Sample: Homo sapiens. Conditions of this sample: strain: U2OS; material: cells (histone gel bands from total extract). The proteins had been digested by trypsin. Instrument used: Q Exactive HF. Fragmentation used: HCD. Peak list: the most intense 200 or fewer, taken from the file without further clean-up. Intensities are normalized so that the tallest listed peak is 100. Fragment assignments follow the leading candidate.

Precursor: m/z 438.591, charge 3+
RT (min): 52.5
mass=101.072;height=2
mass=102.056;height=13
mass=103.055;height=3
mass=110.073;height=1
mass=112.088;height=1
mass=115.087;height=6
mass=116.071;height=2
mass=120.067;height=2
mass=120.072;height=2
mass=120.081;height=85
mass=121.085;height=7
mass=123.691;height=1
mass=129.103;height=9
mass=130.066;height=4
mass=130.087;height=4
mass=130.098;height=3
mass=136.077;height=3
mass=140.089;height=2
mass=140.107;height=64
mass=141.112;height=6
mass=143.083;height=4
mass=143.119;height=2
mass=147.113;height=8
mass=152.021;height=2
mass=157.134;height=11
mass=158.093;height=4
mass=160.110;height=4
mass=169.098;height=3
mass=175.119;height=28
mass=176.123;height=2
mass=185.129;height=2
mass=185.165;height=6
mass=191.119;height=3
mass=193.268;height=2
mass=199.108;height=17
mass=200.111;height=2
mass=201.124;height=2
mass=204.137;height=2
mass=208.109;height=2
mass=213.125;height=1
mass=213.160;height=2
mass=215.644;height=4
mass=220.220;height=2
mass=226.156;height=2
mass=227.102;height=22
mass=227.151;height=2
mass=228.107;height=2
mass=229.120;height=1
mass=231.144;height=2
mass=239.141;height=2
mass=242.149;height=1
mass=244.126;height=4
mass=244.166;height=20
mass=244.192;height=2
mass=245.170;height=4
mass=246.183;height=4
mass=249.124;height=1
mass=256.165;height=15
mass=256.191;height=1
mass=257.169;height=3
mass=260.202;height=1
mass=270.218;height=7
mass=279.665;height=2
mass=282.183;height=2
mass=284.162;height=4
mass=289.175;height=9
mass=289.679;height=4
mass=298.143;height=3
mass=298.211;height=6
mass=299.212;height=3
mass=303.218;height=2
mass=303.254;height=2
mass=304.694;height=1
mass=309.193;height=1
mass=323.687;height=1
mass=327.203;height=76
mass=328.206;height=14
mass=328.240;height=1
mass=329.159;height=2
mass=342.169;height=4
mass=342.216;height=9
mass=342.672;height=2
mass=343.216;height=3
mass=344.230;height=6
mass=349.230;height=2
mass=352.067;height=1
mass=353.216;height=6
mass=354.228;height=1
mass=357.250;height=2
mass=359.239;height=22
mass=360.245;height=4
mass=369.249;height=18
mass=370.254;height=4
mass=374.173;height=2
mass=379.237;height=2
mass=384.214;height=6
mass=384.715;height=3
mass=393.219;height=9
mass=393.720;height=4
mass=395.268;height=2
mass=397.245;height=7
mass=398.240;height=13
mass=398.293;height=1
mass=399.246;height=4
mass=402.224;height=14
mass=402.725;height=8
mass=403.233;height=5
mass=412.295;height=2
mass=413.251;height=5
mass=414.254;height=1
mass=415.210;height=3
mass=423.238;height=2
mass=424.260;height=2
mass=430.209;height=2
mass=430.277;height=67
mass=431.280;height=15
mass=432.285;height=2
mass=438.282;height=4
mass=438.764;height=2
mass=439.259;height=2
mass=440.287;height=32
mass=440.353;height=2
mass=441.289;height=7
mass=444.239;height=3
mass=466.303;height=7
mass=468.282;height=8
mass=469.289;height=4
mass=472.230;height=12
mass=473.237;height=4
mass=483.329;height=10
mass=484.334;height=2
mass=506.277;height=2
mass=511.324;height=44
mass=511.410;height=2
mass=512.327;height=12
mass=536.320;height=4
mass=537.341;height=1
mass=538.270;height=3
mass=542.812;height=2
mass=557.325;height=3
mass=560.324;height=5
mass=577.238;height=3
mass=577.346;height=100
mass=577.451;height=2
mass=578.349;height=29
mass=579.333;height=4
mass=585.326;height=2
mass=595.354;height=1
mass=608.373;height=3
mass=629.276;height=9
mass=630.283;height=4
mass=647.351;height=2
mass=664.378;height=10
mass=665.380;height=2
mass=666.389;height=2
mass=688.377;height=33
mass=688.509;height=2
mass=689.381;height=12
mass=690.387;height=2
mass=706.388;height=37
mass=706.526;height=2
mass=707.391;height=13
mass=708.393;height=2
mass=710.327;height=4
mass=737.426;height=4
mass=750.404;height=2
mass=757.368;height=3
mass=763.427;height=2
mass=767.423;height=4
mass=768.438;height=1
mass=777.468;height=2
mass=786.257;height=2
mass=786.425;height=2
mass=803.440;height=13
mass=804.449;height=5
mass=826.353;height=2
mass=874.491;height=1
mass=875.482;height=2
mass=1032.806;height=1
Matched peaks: 175.119 y1 +R; 359.239 y2 +K(prop); 430.277 y3 +A; 215.644 y3++; 577.346 y4 +F; 289.175 y4++; 706.388 y5 +E; 803.440 y6 +P; 402.224 y6++; 143.083 b2 +AA; 327.203 b3 +K(prop); 440.287 b4 +L; 511.324 b5 +A; 256.165 b5++; 608.373 b6 +P; 304.694 b6++; 737.426 b7 +E; 158.093 y1-NH3; 342.216 y2-NH3; 413.251 y3-NH3; 560.324 y4-NH3; 688.377 y5-H2O; 393.219 y6-H2O++; 309.193 b3-H2O; 115.087 a2; 412.295 a4; 483.329 a5; 157.134 internal LA-CO; 169.098 internal AP; 185.129 internal LA; 199.108 internal PE-CO; 227.102 internal PE; 270.218 internal K(prop)L-CO; 282.183 internal LAP; 298.211 internal K(prop)L; 369.249 internal AK(prop)L; 374.173 internal PEF; 403.233 internal FAK(prop); 466.303 internal K(prop)LAP; 102.056 immonium E; 112.088 immonium R-NH3; 120.081 immonium F; 121.085 immonium F isotope; 176.123 y1 isotope; 200.111 internal PE-CO isotope; 228.107 internal PE isotope; 289.679 y4++ isotope; 328.206 b3 isotope; 343.216 y2-NH3 isotope; 360.245 y2 isotope; 370.254 internal AK(prop)L isotope; 393.720 y6-H2O++ isotope; 402.725 y6++ isotope; 414.254 y3-NH3 isotope; 431.280 y3 isotope; 432.285 y3 2nd isotope; 441.289 b4 isotope; 484.334 a5 isotope; 512.327 b5 isotope; 578.349 y4 isotope; 689.381 y5-H2O isotope; 690.387 y5-H2O 2nd isotope; 707.391 y5 isotope; 708.393 y5 2nd isotope; 804.449 y6 isotope
Call: AAK(prop)LAPEFAK(prop)R
How sure: favoured
Measured neutral mass: 1312.751 Da